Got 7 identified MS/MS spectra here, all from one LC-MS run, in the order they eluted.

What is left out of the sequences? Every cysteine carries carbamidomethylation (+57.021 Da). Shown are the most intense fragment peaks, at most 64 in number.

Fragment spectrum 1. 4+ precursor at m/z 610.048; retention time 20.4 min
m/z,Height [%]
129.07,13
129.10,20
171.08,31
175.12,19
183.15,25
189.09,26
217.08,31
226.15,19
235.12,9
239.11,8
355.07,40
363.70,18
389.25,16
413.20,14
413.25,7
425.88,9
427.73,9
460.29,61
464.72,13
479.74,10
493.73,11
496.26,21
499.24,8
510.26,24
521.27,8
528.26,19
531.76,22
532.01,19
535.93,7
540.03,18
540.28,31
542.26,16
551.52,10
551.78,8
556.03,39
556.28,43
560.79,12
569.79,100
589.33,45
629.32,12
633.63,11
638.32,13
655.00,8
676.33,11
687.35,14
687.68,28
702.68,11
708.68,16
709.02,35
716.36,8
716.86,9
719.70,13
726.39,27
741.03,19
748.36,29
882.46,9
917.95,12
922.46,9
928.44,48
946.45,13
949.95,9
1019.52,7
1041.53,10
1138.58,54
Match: TDPPKTHM(+15.99)THHPISDHEATLR
Posterior probability: 0.99
Formula: C103H161N33O34S
Monoisotopic mass: 2436.1604 Da
Organism: Homo sapiens
Peaks accounted for: 175.12 -> y1 | 189.09 -> a2 | 217.08 -> b2 | 226.15 -> internal-PK | 235.12 -> internal-HP | 239.11 -> internal-TH | 363.70 -> y6++ | 389.25 -> y3 | 413.20 -> internal-PISD | 425.88 -> y11+++ | 460.29 -> y4 | 464.72 -> y8++ | 521.27 -> y9++ | 531.76 -> y18++++ | 532.01 -> y18++++ iso1 | 556.03 -> y19++++ | 556.28 -> y19++++ iso1 | 560.79 -> y10-H2O++ | 569.79 -> y10++ | 589.33 -> y5 | 629.32 -> y11-H2O++ | 633.63 -> y16+++ | 638.32 -> y11++ | 676.33 -> y17+++ | 708.68 -> y18+++ | 709.02 -> y18+++ iso1 | 726.39 -> y6 | 741.03 -> y19+++ | 917.95 -> y16-CH4SO++ | 928.44 -> y8 | 949.95 -> y16++ | 1041.53 -> y9 | 1138.58 -> y10

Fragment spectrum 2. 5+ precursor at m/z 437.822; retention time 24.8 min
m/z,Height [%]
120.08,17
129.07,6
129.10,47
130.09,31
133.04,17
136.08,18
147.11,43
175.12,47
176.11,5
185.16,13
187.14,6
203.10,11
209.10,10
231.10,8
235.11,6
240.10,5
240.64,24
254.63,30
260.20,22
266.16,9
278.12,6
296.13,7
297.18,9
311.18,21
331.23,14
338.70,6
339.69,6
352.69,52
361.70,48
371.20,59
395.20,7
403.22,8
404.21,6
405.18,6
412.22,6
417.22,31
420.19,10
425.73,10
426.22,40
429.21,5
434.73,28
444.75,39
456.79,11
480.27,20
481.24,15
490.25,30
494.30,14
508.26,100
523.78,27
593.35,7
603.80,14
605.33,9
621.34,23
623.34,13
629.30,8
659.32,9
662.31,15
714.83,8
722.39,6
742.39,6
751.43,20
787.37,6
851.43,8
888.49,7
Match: RVDHLTEQCSAHKEYALK
Posterior probability: 0.99
Formula: C93H149N29O30S
Monoisotopic mass: 2184.0746 Da
Organism: Homo sapiens
Peaks accounted for: 120.08 -> b2-NH3++ | 129.10 -> y1-H2O | 130.09 -> y1-NH3 | 133.04 -> C(cam) immonium | 136.08 -> Y immonium | 147.11 -> y1 | 203.10 -> internal-TE-CO | 209.10 -> internal-AH | 231.10 -> internal-TE | 235.11 -> internal-YA | 254.63 -> b4++ | 260.20 -> y2 | 266.16 -> internal-HK | 278.12 -> internal-SAH-H2O | 296.13 -> internal-SAH | 311.18 -> b5++ | 331.23 -> y3 | 352.69 -> b6-H2O++ | 361.70 -> b6++ | 371.20 -> b3 | 395.20 -> internal-HKE | 417.22 -> b7-H2O++ | 426.22 -> b7++ | 444.75 -> y7++ | 480.27 -> y8++ | 481.24 -> b8-H2O++ | 490.25 -> b8++ | 494.30 -> y4 | 508.26 -> b4 | 523.78 -> y9++ | 593.35 -> a5 | 603.80 -> y10++ | 605.33 -> y5-H2O | 621.34 -> b5 | 623.34 -> y5 | 659.32 -> y11-NH3++ | 722.39 -> b6 | 751.43 -> y6 | 851.43 -> b7 | 888.49 -> y7

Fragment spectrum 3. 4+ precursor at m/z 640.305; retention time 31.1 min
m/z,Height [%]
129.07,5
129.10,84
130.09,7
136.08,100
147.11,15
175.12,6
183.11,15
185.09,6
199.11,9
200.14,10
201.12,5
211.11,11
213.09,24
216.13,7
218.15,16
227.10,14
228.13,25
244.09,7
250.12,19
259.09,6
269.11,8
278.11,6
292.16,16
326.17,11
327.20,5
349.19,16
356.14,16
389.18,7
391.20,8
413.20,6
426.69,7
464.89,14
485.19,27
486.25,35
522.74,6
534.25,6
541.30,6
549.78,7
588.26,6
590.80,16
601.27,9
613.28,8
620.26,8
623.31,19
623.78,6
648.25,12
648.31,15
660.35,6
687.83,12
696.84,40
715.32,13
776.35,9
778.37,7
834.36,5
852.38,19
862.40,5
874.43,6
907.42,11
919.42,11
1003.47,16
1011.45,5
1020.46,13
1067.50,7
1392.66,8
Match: LNYKPEEEYPDLSKHNN(+0.98)HMAK
Posterior probability: 0.90
Next best: LNYKPEEEYPDLSKHN(+0.98)NHMAK 0.05
Localization is not certain.
Formula: C112H168N30O37S
Monoisotopic mass: 2557.1907 Da
Organism: Homo sapiens
Peaks accounted for, taking the likeliest candidate: 129.10 -> y1-H2O | 130.09 -> y1-NH3 | 136.08 -> Y immonium | 147.11 -> y1 | 185.09 -> internal-PD-CO | 199.11 -> internal-PE-CO | 200.14 -> a2 | 201.12 -> y2-NH3 | 211.11 -> b2-NH3 | 213.09 -> internal-PD | 216.13 -> internal-SK | 218.15 -> y2 | 227.10 -> internal-PE | 228.13 -> b2 | 250.12 -> internal-NY-CO | 259.09 -> internal-EE | 269.11 -> internal-HM | 278.11 -> internal-NY | 292.16 -> internal-YK | 326.17 -> internal-PDL | 349.19 -> y3 | 356.14 -> internal-PEE | 391.20 -> b3 | 413.20 -> internal-PDLS | 426.69 -> y7++ | 464.89 -> y12+++ | 485.19 -> internal-PEEE | 486.25 -> y4 | 534.25 -> y9++ | 541.30 -> internal-PDLSK | 590.80 -> y10++ | 601.27 -> y5 | 623.78 -> b10-NH3++ | 648.31 -> y11++ | 687.83 -> y12-H2O++ | 696.84 -> y12++ | 715.32 -> y6 | 778.37 -> y13++ | 852.38 -> y7 | 874.43 -> b7 | 1003.47 -> b8 | 1011.45 -> y17-H2O++ | 1020.46 -> y17++ | 1067.50 -> y9 | 1392.66 -> y12

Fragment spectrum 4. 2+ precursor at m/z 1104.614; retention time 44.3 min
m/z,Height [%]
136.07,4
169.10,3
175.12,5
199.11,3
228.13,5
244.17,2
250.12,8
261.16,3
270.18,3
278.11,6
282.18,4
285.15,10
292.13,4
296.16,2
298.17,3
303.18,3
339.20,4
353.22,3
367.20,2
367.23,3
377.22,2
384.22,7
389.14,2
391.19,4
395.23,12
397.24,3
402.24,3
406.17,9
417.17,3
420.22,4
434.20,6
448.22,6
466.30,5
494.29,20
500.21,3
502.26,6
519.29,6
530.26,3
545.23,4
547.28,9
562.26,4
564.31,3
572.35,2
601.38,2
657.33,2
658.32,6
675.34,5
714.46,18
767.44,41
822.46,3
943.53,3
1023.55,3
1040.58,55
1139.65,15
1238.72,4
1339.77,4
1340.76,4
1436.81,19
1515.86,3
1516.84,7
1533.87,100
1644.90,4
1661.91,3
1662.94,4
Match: VGINYQPPTVVPGGDLAKVQR
Posterior probability: 0.99
Formula: C99H162N28O29
Monoisotopic mass: 2207.2063 Da
Peaks accounted for: 136.07 -> Y immonium | 175.12 -> y1 | 199.11 -> internal-PT | 228.13 -> internal-IN | 250.12 -> internal-NY-CO | 270.18 -> b3 | 278.11 -> internal-NY | 285.15 -> internal-GIN | 292.13 -> internal-YQ | 296.16 -> internal-PPT | 298.17 -> internal-PTV | 303.18 -> y2 | 353.22 -> internal-VVPG | 367.20 -> b4-NH3 | 384.22 -> b4 | 391.19 -> internal-INY | 395.23 -> internal-PPTV | 397.24 -> internal-PTVV | 402.24 -> y3 | 406.17 -> internal-NYQ | 448.22 -> internal-GINY | 494.29 -> internal-PPTVV | 519.29 -> a5 | 530.26 -> b5-NH3 | 547.28 -> b5 | 601.38 -> y5 | 657.33 -> b6-H2O | 658.32 -> b6-NH3 | 675.34 -> b6 | 714.46 -> y6 | 767.44 -> y15++ | 822.46 -> y16-H2O++ | 943.53 -> y9 | 1023.55 -> y10-NH3 | 1040.58 -> y10 | 1139.65 -> y11 | 1238.72 -> y12 | 1339.77 -> y13 | 1340.76 -> y13 iso1 | 1436.81 -> y14 | 1515.86 -> y15-H2O | 1516.84 -> y15-NH3 | 1533.87 -> y15 | 1644.90 -> y16-NH3 | 1661.91 -> y16

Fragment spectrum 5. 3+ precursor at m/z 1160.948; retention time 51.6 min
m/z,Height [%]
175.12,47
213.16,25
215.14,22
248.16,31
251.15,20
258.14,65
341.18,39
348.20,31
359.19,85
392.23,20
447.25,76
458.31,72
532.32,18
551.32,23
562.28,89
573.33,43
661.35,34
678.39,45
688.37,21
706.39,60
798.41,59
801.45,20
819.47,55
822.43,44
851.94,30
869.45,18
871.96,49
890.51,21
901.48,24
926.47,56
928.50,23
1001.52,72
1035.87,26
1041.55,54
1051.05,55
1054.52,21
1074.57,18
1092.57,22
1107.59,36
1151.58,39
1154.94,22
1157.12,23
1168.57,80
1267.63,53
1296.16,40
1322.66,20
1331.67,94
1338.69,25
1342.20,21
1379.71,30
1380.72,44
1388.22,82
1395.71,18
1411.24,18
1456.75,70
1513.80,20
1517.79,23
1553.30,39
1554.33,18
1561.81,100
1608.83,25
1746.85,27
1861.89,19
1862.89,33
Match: SGLTPLHLAAQEDRVNVAEVLVNQGAHVDAQTK
Posterior probability: 0.99
Formula: C149H246N46O50
Monoisotopic mass: 3479.8121 Da
Organism: Homo sapiens
Peaks accounted for: 213.16 -> internal-VL | 215.14 -> internal-LT | 248.16 -> y2 | 251.15 -> internal-LH | 258.14 -> b3 | 341.18 -> b4-H2O | 348.20 -> internal-PLH | 359.19 -> b4 | 447.25 -> y4 | 532.32 -> internal-PLHLA | 551.32 -> b6-H2O | 562.28 -> y5 | 661.35 -> y6 | 678.39 -> a7 | 688.37 -> b7-H2O | 706.39 -> b7 | 798.41 -> y7 | 801.45 -> b8-H2O | 819.47 -> b8 | 851.94 -> b16++ | 869.45 -> y8 | 890.51 -> b9 | 901.48 -> b17++ | 926.47 -> y9 | 1001.52 -> b19++ | 1051.05 -> b20++ | 1054.52 -> y10 | 1074.57 -> y20++ | 1107.59 -> b21++ | 1154.94 -> p-H2O+++ | 1157.12 -> b22++ | 1168.57 -> y11 | 1267.63 -> y12 | 1296.16 -> y24++ | 1322.66 -> y25-H2O++ | 1331.67 -> y25++ | 1342.20 -> b26++ | 1379.71 -> y26-NH3++ | 1380.72 -> y13 | 1388.22 -> y26++ | 1456.75 -> y27++ | 1517.79 -> b29++ | 1553.30 -> b30++ | 1561.81 -> y29++ | 1608.83 -> y15

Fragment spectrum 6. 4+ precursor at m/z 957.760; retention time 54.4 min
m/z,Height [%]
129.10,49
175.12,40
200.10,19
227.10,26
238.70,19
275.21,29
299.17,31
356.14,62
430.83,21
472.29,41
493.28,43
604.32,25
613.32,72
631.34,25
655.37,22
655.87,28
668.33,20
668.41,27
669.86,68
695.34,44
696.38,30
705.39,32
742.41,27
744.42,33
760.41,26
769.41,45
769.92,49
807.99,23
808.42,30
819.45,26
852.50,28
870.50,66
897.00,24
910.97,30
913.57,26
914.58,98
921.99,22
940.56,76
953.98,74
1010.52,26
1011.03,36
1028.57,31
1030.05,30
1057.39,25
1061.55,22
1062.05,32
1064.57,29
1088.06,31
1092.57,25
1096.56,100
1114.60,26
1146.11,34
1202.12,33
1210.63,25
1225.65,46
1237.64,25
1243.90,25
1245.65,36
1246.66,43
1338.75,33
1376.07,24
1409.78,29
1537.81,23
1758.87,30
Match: KQSKPVTTPEEIAQVATISANGDKEIGNIISDAM(+15.99)KK
Posterior probability: 0.90
Formula: C163H279N45O58S
Monoisotopic mass: 3826.9986 Da
Organism: Homo sapiens
Peaks accounted for: 129.10 -> y1-H2O | 200.10 -> internal-AQ | 227.10 -> internal-PE | 275.21 -> y2 | 299.17 -> internal-AQV | 356.14 -> internal-PEE | 472.29 -> b4 | 493.28 -> y4 | 604.32 -> b11-H2O++ | 613.32 -> b11++ | 631.34 -> y6-CH4SO | 668.33 -> internal-PEEIAQ | 668.41 -> b6 | 669.86 -> b12++ | 695.34 -> y6 | 696.38 -> b13-H2O++ | 705.39 -> b13++ | 744.42 -> y7-CH4SO | 760.41 -> b14-H2O++ | 769.41 -> b14++ | 769.92 -> b14++ iso1 | 808.42 -> y7 | 852.50 -> b8-H2O | 870.50 -> b8 | 953.98 -> y18++ | 1010.52 -> y19++ | 1011.03 -> y19++ iso1 | 1028.57 -> y10-CH4SO | 1064.57 -> y21-CH4SO++ | 1088.06 -> y21-NH3++ | 1092.57 -> y10 | 1096.56 -> y21++ | 1146.11 -> y22++ | 1225.65 -> b11 | 1245.65 -> y24++ | 1338.75 -> b12 | 1409.78 -> b13 | 1537.81 -> b14

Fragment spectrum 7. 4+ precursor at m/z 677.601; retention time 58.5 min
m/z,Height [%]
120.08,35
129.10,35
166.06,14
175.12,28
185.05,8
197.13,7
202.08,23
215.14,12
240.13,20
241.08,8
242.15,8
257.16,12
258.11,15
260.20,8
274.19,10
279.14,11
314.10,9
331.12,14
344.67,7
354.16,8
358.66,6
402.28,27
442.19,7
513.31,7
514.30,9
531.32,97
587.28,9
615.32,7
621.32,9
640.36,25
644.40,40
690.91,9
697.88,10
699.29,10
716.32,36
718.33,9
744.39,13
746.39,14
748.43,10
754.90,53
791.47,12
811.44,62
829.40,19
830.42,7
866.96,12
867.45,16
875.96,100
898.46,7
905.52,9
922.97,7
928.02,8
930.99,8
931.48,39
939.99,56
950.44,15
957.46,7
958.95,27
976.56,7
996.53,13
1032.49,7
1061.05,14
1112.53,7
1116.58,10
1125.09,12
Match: SNEKQELQELNDRFANFIEKVR
Posterior probability: 0.99
Formula: C117H187N35O39
Monoisotopic mass: 2706.3725 Da
Organism: Homo sapiens
Peaks accounted for: 120.08 -> F immonium | 175.12 -> y1 | 185.05 -> b2-NH3 | 202.08 -> b2 | 242.15 -> internal-LQ | 257.16 -> y2-NH3 | 258.11 -> internal-QE | 274.19 -> y2 | 314.10 -> b3-NH3 | 331.12 -> b3 | 358.66 -> b6++ | 402.28 -> y3 | 442.19 -> b4-NH3 | 513.31 -> y4-H2O | 514.30 -> y4-NH3 | 531.32 -> y4 | 587.28 -> b5 | 640.36 -> y10++ | 644.40 -> y5 | 697.88 -> y11++ | 699.29 -> b6-NH3 | 716.32 -> b6 | 746.39 -> y12-NH3++ | 754.90 -> y12++ | 791.47 -> y6 | 811.44 -> y13++ | 829.40 -> b7 | 866.96 -> y14-H2O++ | 867.45 -> y14-NH3++ | 875.96 -> y14++ | 905.52 -> y7 | 930.99 -> y15-H2O++ | 931.48 -> y15-NH3++ | 939.99 -> y15++ | 950.44 -> b16-NH3++ | 957.46 -> b8 | 958.95 -> b16++ | 996.53 -> y16++ | 1032.49 -> b17++ | 1061.05 -> y17++ | 1116.58 -> y18-NH3++ | 1125.09 -> y18++

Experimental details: The sample derives from Homo sapiens. Conditions of this sample: clinical group: histologically normal; time: fetal; material: heart; extract: basic reversed-phase peptide fractionation; method: basic reversed-phase fractionation, LTQ Orbitrap Elite; fraction: 29. enzyme=trypsin. Fragmentation type: HCD.